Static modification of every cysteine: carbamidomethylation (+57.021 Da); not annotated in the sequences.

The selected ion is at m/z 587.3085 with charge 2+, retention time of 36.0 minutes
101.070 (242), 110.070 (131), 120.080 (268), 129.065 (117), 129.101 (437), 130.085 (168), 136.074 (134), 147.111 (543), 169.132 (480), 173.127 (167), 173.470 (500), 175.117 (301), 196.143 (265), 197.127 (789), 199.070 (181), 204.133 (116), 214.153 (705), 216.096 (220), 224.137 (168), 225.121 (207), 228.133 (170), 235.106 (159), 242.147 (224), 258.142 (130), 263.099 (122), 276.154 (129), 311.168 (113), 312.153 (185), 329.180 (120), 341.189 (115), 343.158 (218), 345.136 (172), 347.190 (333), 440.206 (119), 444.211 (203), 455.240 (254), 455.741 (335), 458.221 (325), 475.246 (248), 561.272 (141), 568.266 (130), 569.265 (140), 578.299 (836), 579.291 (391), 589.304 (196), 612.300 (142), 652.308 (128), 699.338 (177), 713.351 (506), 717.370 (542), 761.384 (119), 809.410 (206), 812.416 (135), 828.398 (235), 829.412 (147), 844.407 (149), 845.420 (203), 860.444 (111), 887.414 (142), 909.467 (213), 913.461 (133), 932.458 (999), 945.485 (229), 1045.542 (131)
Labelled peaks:
y(8): 932.458
precursor-H2O^2+: 578.299
a(2): 214.153
y(1): 147.111
y(6): 717.370
y(1)-H2O: 129.101
y(3): 347.190
y(4)-NH3: 458.221
y(4): 475.246
a(1): 101.070
y(7)-NH3: 828.398
b(2): 242.147
int SQ: 216.096
b(2)-NH3: 225.121
b(7)-H2O: 809.410
y(7): 845.420
b(3)-NH3: 312.153
int SQE: 345.136
b(2)-H2O: 224.137
y(1)-NH3: 130.085
y(9): 1045.542
y(2)-H2O: 258.142
b(5)-H2O: 568.266
y(2): 276.154
b(3): 329.180
b(4)-NH3: 440.206
b(3)-H2O: 311.168
Peptide candidates:
- QLSQELQAEK (very strong)
Mods: none | Formula: C49H84N14O19 | Precursor mass error: -1.1 ppm | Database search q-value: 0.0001 | Stretches of unproven order: E5-L6

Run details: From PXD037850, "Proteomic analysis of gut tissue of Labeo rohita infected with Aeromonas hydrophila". Sample: Labeo rohita. The digestion used trypsin. Spectra were recorded on Orbitrap Fusion using HCD fragmentation.